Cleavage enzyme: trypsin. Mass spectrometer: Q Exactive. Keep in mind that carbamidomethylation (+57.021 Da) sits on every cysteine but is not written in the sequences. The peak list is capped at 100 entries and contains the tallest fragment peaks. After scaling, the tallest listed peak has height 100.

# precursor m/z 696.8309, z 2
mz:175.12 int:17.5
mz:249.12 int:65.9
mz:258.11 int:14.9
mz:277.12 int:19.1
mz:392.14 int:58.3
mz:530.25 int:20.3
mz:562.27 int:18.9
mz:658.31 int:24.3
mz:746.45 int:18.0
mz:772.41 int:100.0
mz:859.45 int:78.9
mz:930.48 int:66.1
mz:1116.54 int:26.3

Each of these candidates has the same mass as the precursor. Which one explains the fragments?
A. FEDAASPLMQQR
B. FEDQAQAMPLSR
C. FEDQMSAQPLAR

A, FEDAASPLMQQR.

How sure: almost certain, 99%
Annotation: 772.41 y(6), 859.45 y(7), 930.48 y(8), 249.12 a(2), 392.14 b(3), 1116.54 y(10), 277.12 b(2), 562.27 y(4), 175.12 y(1), 258.11 DAA internal